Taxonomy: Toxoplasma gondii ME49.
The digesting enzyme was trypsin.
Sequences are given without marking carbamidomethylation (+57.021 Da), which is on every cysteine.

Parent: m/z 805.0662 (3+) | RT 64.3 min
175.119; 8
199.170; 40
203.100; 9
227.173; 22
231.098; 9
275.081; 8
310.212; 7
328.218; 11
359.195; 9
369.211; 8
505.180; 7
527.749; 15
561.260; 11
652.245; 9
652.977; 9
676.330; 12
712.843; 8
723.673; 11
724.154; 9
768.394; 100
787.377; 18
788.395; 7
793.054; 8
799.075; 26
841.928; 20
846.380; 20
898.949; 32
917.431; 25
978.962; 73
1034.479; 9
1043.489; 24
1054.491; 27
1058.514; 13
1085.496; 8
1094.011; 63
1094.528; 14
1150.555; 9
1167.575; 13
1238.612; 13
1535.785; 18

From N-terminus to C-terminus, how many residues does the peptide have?
Length: 21 residues.

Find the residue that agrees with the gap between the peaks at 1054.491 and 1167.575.
Here the gap is 113.084, a match for leucine or isoleucine (L/I) with its residue mass of 113.084.

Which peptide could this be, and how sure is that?
LLTECNFPSIAIHAGLDQEER - very strong

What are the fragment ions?
y1 (175.119), b2 (227.173), int. TE (231.098), int. CN (275.081), b3-18 (310.212), int. PSIA (369.211), y9^2 (527.749), y4 (561.260), y14^2 (768.394), y15^2 (841.928), y16^2 (898.949), y8 (917.431), y17^2 (978.962), y18-18^2 (1034.479), y18^2 (1043.489), y9 (1054.491), y19-17^2 (1085.496), y19^2 (1094.011), y20^2 (1150.555), y10 (1167.575), y11 (1238.612), y14 (1535.785)

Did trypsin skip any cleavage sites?
It has none.

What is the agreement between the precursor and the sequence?
The calculated m/z comes out at 805.0654, for an error of +1.0 ppm.